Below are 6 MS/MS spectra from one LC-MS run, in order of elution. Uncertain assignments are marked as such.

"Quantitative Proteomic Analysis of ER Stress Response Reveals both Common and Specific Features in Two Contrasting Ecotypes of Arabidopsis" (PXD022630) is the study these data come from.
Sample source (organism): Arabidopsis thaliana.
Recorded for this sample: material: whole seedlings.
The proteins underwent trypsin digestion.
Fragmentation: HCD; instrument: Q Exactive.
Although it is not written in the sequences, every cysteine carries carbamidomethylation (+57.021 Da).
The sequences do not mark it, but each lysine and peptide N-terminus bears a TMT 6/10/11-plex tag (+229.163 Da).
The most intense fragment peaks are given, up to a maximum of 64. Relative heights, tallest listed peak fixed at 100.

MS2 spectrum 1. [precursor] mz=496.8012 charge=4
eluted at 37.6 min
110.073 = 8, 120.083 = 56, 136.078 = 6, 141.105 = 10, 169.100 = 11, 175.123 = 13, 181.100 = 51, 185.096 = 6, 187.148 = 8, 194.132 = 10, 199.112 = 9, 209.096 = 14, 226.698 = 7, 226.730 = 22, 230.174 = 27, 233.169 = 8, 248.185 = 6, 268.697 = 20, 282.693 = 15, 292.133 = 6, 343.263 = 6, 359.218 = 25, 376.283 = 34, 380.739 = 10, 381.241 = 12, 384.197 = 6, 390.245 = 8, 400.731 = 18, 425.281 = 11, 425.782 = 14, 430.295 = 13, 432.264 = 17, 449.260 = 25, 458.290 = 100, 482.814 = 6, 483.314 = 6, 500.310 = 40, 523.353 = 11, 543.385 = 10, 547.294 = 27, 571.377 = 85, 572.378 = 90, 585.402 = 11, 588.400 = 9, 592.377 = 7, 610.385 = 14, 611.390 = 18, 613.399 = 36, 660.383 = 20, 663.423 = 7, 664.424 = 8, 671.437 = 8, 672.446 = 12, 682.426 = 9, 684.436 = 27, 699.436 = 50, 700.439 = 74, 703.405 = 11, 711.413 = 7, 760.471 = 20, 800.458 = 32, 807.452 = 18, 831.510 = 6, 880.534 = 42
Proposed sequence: EVIQPTIVDPAS(-h2o)FK (65%); EVIQPT(-h2o)IVDPASFK (5%)
Peak identities for the leading candidate:
110.073 = 8 unknown, 120.083 = 56 imm. F, 136.078 = 6 unknown, 141.105 = 10 unknown, 169.100 = 11 unknown, 175.123 = 13 unknown, 181.100 = 51 unknown, 185.096 = 6 unknown, 187.148 = 8 unknown, 194.132 = 10 unknown, 199.112 = 9 unknown, 209.096 = 14 unknown, 226.698 = 7 unknown, 226.730 = 22 unknown, 230.174 = 27 cleaved tag, 233.169 = 8 unknown, 248.185 = 6 unknown, 268.697 = 20 unknown, 282.693 = 15 unknown, 292.133 = 6 unknown, 343.263 = 6 unknown, 359.218 = 25 b1, 376.283 = 34 y1, 380.739 = 10 y5(2+), 381.241 = 12 unknown, 384.197 = 6 unknown, 390.245 = 8 unknown, 400.731 = 18 unknown, 425.281 = 11 unknown, 425.782 = 14 unknown, 430.295 = 13 a2, 432.264 = 17 unknown, 449.260 = 25 unknown, 458.290 = 100 b2, 482.814 = 6 unknown, 483.314 = 6 unknown, 500.310 = 40 unknown, 523.353 = 11 y2, 543.385 = 10 a3, 547.294 = 27 unknown, 571.377 = 85 b3, 572.378 = 90 unknown, 585.402 = 11 unknown, 588.400 = 9 unknown, 592.377 = 7 y3, 610.385 = 14 unknown, 611.390 = 18 unknown, 613.399 = 36 unknown, 660.383 = 20 unknown, 663.423 = 7 unknown, 664.424 = 8 unknown, 671.437 = 8 a4, 672.446 = 12 unknown, 682.426 = 9 unknown, 684.436 = 27 unknown, 699.436 = 50 b4, 700.439 = 74 unknown, 703.405 = 11 unknown, 711.413 = 7 unknown, 760.471 = 20 y5, 800.458 = 32 unknown, 807.452 = 18 unknown, 831.510 = 6 unknown, 880.534 = 42 unknown

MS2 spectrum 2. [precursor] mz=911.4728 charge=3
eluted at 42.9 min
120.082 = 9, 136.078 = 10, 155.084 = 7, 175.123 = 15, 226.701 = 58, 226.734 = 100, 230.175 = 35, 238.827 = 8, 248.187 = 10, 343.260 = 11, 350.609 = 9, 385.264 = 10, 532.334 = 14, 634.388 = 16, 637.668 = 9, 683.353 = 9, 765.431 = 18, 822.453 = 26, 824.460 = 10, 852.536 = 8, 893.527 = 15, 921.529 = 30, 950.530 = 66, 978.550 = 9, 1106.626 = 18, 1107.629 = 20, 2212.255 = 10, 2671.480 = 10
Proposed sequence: LYQMGVGSGNECVGVPGTYFPLR isolated at M+2 (90%); LYQMGVGSGN(deam)ECVGVPGTYFPLR isolated at M+1 (10%)
Formula: C119[13C]4H189N30[15N]O35S2
Calculated mass: 2729.3508 Da
Cleavages seen: 11 of 22
Peak identities for the leading candidate:
120.082 = 9 imm. F, 136.078 = 10 imm. Y, 155.084 = 7 int PG, 175.123 = 15 y1, 226.701 = 58 unknown, 226.734 = 100 unknown, 230.175 = 35 cleaved tag, 238.827 = 8 unknown, 248.187 = 10 unknown, 343.260 = 11 b1, 350.609 = 9 unknown, 385.264 = 10 y3, 532.334 = 14 y4, 634.388 = 16 b3, 637.668 = 9 unknown, 683.353 = 9 unknown, 765.431 = 18 b4, 822.453 = 26 b5, 824.460 = 10 unknown, 852.536 = 8 unknown, 893.527 = 15 a6, 921.529 = 30 b6, 950.530 = 66 y8, 978.550 = 9 b7, 1106.626 = 18 y10, 1107.629 = 20 y10 isotope, 2212.255 = 10 unknown, 2671.480 = 10 unknown

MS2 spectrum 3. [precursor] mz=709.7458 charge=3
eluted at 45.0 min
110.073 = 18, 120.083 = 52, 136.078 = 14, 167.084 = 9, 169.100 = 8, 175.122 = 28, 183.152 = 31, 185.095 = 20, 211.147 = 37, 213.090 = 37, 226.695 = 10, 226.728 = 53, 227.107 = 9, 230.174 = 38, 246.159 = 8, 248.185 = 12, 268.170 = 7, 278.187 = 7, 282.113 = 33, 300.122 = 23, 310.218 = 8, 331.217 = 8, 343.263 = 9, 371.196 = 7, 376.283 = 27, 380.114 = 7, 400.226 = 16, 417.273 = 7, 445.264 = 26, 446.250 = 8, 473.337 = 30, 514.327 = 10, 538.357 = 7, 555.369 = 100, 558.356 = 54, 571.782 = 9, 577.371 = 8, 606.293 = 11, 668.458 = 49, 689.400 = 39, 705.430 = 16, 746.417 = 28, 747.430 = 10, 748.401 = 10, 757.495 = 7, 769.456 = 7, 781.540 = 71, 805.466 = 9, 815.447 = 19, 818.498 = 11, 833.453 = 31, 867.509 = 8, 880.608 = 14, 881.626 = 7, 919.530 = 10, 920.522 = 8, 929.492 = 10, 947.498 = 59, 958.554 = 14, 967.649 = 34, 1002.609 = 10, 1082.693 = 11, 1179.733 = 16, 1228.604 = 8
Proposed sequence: NTLMGSNPDSVLLPLVAR isolated at M+1 (99%)
Formula: C90[13C]4H161N24[15N]O28S
Calculated mass: 2125.1768 Da
Cleavages seen: 14 of 17
Peak identities:
110.073 = 18 unknown, 120.083 = 52 unknown, 136.078 = 14 unknown, 167.084 = 9 unknown, 169.100 = 8 unknown, 175.122 = 28 y1, 183.152 = 31 int LP-CO, 185.095 = 20 int PD-CO, 211.147 = 37 int LP, 213.090 = 37 int PD, 226.695 = 10 unknown, 226.728 = 53 unknown, 227.107 = 9 unknown, 230.174 = 38 cleaved tag, 246.159 = 8 y2, 248.185 = 12 unknown, 268.170 = 7 unknown, 278.187 = 7 y5(2+), 282.113 = 33 int PDS-H2O, 300.122 = 23 int PDS, 310.218 = 8 int PLV, 331.217 = 8 unknown, 343.263 = 9 unknown, 371.196 = 7 unknown, 376.283 = 27 unknown, 380.114 = 7 unknown, 400.226 = 16 unknown, 417.273 = 7 a2, 445.264 = 26 b2, 446.250 = 8 unknown, 473.337 = 30 unknown, 514.327 = 10 unknown, 538.357 = 7 unknown, 555.369 = 100 y5, 558.356 = 54 b3, 571.782 = 9 unknown, 577.371 = 8 unknown, 606.293 = 11 unknown, 668.458 = 49 y6, 689.400 = 39 b4, 705.430 = 16 unknown, 746.417 = 28 b5, 747.430 = 10 b5 isotope, 748.401 = 10 unknown, 757.495 = 7 unknown, 769.456 = 7 unknown, 781.540 = 71 y7, 805.466 = 9 a6, 815.447 = 19 b6-H2O, 818.498 = 11 unknown, 833.453 = 31 b6, 867.509 = 8 unknown, 880.608 = 14 y8, 881.626 = 7 y8 isotope, 919.530 = 10 unknown, 920.522 = 8 unknown, 929.492 = 10 b7-H2O, 947.498 = 59 b7, 958.554 = 14 unknown, 967.649 = 34 y9, 1002.609 = 10 unknown, 1082.693 = 11 y10, 1179.733 = 16 y11, 1228.604 = 8 b10-H2O

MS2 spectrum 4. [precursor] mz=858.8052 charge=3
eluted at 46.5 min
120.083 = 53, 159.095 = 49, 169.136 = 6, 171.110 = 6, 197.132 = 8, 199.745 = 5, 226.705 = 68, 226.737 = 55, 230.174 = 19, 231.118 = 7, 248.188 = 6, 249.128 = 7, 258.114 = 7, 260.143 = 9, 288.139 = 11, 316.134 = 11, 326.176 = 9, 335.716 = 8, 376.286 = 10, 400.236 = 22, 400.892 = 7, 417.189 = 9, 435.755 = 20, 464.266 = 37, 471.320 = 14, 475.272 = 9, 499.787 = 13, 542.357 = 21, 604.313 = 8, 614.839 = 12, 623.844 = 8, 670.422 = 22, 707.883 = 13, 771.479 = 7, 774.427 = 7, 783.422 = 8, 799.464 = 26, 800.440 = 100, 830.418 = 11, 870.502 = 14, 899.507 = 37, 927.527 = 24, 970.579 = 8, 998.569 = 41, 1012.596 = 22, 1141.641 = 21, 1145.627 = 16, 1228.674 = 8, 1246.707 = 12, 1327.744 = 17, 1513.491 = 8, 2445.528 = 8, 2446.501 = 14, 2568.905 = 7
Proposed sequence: GIAAQEAGAFTWEIVPVEVSGGR isolated at M+1 (99%)
Formula: C113[13C]4H182N29[15N]O35
Calculated mass: 2572.3488 Da
Cleavages seen: 15 of 22
Peak identities:
120.083 = 53 imm. F, 159.095 = 49 imm. W, 169.136 = 6 int VP-CO, 171.110 = 6 unknown, 197.132 = 8 int VP, 199.745 = 5 unknown, 226.705 = 68 unknown, 226.737 = 55 unknown, 230.174 = 19 cleaved tag, 231.118 = 7 int FT-H2O, 248.188 = 6 unknown, 249.128 = 7 int FT, 258.114 = 7 int QE, 260.143 = 9 int TW-CO, 288.139 = 11 int TW, 316.134 = 11 int WE, 326.176 = 9 int PVE, 335.716 = 8 unknown, 376.286 = 10 unknown, 400.236 = 22 unknown, 400.892 = 7 unknown, 417.189 = 9 int TWE, 435.755 = 20 unknown, 464.266 = 37 unknown, 471.320 = 14 b3, 475.272 = 9 y5, 499.787 = 13 unknown, 542.357 = 21 b4, 604.313 = 8 y6, 614.839 = 12 unknown, 623.844 = 8 unknown, 670.422 = 22 b5, 707.883 = 13 unknown, 771.479 = 7 a6, 774.427 = 7 unknown, 783.422 = 8 y8-NH3, 799.464 = 26 b6, 800.440 = 100 y8, 830.418 = 11 unknown, 870.502 = 14 b7, 899.507 = 37 y9, 927.527 = 24 b8, 970.579 = 8 a9, 998.569 = 41 b9, 1012.596 = 22 y10, 1141.641 = 21 y11, 1145.627 = 16 b10, 1228.674 = 8 b11-H2O, 1246.707 = 12 unknown, 1327.744 = 17 y12, 1513.491 = 8 unknown, 2445.528 = 8 unknown, 2446.501 = 14 unknown, 2568.905 = 7 unknown

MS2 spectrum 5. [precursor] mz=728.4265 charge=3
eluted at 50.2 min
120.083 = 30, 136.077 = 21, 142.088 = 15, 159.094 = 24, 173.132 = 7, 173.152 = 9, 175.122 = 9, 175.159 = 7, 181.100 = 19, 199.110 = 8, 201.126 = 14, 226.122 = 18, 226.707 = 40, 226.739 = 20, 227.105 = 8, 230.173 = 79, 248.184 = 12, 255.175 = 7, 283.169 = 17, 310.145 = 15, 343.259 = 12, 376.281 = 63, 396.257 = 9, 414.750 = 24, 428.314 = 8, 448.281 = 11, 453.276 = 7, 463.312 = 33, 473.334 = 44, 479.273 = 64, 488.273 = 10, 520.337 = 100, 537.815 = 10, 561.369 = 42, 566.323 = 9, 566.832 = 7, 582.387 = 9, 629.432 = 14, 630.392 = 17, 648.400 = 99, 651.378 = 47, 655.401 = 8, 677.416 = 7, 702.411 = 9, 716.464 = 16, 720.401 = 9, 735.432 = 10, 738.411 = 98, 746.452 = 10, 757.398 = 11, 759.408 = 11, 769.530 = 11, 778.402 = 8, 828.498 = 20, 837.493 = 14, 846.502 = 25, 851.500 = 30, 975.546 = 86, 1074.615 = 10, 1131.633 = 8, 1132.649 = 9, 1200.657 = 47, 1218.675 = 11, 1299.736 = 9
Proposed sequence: FALSPTEVGSLISMGSK isolated at M+1 (99%)
Formula: C92[13C]8H166N20[15N]2O29S
Calculated mass: 2181.2121 Da
Cleavages seen: 14 of 16
Peak identities:
120.083 = 30 imm. F, 136.077 = 21 unknown, 142.088 = 15 unknown, 159.094 = 24 unknown, 173.132 = 7 int LS-CO, 173.152 = 9 unknown, 175.122 = 9 unknown, 175.159 = 7 unknown, 181.100 = 19 int PT-H2O, 199.110 = 8 int PT, 201.126 = 14 int LS, 226.122 = 18 unknown, 226.707 = 40 unknown, 226.739 = 20 unknown, 227.105 = 8 unknown, 230.173 = 79 cleaved tag, 248.184 = 12 unknown, 255.175 = 7 unknown, 283.169 = 17 unknown, 310.145 = 15 unknown, 343.259 = 12 unknown, 376.281 = 63 y1, 396.257 = 9 unknown, 414.750 = 24 unknown, 428.314 = 8 unknown, 448.281 = 11 b2, 453.276 = 7 unknown, 463.312 = 33 y2, 473.334 = 44 unknown, 479.273 = 64 unknown, 488.273 = 10 unknown, 520.337 = 100 y3, 537.815 = 10 unknown, 561.369 = 42 b3, 566.323 = 9 unknown, 566.832 = 7 unknown, 582.387 = 9 unknown, 629.432 = 14 unknown, 630.392 = 17 b4-H2O, 648.400 = 99 b4, 651.378 = 47 y4, 655.401 = 8 unknown, 677.416 = 7 unknown, 702.411 = 9 unknown, 716.464 = 16 unknown, 720.401 = 9 y5-H2O, 735.432 = 10 unknown, 738.411 = 98 y5, 746.452 = 10 unknown, 757.398 = 11 unknown, 759.408 = 11 unknown, 769.530 = 11 unknown, 778.402 = 8 unknown, 828.498 = 20 b6-H2O, 837.493 = 14 unknown, 846.502 = 25 b6, 851.500 = 30 y6, 975.546 = 86 b7, 1074.615 = 10 b8, 1131.633 = 8 b9, 1132.649 = 9 b9 isotope, 1200.657 = 47 b10-H2O, 1218.675 = 11 b10, 1299.736 = 9 unknown

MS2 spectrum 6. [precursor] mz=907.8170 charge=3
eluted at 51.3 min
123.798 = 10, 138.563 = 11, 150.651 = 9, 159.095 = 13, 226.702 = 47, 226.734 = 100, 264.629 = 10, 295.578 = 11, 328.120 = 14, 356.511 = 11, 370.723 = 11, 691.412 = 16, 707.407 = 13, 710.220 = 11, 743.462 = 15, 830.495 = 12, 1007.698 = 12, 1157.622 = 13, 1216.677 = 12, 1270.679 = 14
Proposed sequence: GTELISPDDLWQACTLWEK isolated at M+1 (80%); GTELISPDDLWQ(deam)ACTLWEK (5%)
Peak identities for the leading candidate:
123.798 = 10 unknown, 138.563 = 11 unknown, 150.651 = 9 unknown, 159.095 = 13 imm. W, 226.702 = 47 unknown, 226.734 = 100 unknown, 264.629 = 10 unknown, 295.578 = 11 unknown, 328.120 = 14 unknown, 356.511 = 11 unknown, 370.723 = 11 unknown, 691.412 = 16 y3, 707.407 = 13 unknown, 710.220 = 11 unknown, 743.462 = 15 b5, 830.495 = 12 b6, 1007.698 = 12 unknown, 1157.622 = 13 b9, 1216.677 = 12 unknown, 1270.679 = 14 b10